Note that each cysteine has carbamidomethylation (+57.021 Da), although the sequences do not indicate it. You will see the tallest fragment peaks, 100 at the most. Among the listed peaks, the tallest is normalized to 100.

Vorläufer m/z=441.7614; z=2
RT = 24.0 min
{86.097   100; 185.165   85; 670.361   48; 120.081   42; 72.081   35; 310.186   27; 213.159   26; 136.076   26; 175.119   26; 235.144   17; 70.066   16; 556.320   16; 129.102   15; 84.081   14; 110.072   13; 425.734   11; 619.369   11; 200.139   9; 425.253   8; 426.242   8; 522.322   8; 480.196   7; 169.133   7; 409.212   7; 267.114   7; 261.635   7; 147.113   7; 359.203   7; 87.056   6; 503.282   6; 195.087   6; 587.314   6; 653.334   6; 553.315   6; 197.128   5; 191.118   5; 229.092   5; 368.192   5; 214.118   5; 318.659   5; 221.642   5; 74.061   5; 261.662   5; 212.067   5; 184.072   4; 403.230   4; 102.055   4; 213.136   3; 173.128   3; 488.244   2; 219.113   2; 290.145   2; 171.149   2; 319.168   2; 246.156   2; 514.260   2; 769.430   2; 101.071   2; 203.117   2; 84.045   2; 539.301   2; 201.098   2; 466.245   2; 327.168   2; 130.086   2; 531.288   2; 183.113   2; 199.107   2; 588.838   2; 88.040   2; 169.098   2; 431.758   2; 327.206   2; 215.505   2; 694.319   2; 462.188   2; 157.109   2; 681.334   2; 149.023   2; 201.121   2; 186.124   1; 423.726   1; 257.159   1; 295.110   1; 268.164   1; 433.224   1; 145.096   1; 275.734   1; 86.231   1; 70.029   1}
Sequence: LVNNPVAR - near certain, 99%
Chemical formula: C38H67N13O11 | Calculated mass: 881.5083 Da | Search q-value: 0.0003 | Species: Nasonia vitripennis | Observed mass: 881.508 Da | Residues whose order the peaks leave open: P5-V6
Peak identities:
- imm(P), 70.066
- imm(V), 72.081
- imm(L/I), 86.097
- imm(N), 87.056
- y1-H2O, 157.109
- int(PV-CO), 169.133
- y1, 175.119
- a2, 185.165
- int(VN-CO), 186.124
- int(PV), 197.128
- int(NN-CO), 201.098
- b2, 213.159
- int(VN), 214.118
- y4^2, 221.642
- int(NN), 229.092
- y2, 246.156
- int(PVA), 268.164
- y6-NH3^2, 327.168
- b3, 327.206
- y4-NH3, 425.253
- y5, 556.320
- y6-NH3, 653.334
- y6, 670.361
- y7, 769.430

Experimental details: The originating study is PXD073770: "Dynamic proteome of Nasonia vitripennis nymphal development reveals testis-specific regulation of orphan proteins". Sample: Nasonia vitripennis. Digestion protease: trypsin. MS used: Q Exactive HF.